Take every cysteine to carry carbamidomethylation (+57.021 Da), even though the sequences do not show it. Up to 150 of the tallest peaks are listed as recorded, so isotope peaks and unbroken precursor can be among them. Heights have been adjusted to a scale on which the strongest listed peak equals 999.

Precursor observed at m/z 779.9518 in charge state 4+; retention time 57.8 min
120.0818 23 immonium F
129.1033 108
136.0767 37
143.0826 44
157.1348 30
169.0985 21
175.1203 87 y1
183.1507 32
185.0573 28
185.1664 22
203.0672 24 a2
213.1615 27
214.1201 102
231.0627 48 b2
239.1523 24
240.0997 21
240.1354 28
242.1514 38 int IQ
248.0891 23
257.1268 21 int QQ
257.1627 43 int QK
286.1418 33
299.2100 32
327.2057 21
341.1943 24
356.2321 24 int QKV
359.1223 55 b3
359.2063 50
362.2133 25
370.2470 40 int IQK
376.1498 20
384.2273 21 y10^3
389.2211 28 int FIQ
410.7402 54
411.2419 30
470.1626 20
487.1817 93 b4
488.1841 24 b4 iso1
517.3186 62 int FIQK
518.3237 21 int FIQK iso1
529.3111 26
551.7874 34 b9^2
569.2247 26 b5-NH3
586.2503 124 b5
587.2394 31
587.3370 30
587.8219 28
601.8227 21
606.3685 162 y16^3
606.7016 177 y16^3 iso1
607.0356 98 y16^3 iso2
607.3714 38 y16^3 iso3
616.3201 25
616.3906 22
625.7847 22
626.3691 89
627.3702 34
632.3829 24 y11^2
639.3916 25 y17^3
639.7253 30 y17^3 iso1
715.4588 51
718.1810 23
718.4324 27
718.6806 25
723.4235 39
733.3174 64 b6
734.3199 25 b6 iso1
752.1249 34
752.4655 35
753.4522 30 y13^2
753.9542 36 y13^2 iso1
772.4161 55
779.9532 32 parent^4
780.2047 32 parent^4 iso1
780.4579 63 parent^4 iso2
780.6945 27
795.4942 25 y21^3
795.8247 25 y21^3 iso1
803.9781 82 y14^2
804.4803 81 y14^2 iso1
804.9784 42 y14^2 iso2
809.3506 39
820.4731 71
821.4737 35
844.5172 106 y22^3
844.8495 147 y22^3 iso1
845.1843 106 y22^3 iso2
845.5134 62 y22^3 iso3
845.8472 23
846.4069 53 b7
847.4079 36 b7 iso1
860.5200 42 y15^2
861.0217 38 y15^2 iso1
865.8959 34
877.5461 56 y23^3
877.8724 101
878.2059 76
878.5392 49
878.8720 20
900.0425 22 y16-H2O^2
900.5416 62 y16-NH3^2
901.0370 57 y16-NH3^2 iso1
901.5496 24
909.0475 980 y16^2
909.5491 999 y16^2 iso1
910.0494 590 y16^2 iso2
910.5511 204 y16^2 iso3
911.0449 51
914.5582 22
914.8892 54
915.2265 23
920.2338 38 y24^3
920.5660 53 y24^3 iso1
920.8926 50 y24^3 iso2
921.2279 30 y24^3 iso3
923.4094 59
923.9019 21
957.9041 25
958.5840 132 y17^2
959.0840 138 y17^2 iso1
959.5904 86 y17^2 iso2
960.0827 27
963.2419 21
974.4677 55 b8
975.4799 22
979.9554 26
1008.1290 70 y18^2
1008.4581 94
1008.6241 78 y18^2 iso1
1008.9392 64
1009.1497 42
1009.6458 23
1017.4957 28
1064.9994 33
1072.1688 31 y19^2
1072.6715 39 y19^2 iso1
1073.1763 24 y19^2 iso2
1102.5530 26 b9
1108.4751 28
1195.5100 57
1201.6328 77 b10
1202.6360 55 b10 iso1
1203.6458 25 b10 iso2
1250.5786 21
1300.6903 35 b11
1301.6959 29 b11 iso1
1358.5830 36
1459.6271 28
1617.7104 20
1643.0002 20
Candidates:
* DDQQVFIQKVVPITNKLFVRLSSTGKR	99%
PTMs: none
Molecular formula: C140H234N40O40
Theoretical neutral mass: 3115.7506 Da
Intensity explained: 70%
Species: Homo sapiens
Neutral mass: 3115.778 Da
Order taken from the database: N15-K16, F18-K26

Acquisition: The sample is from Homo sapiens. Digestion: trypsin. Ions fragmented via HCD.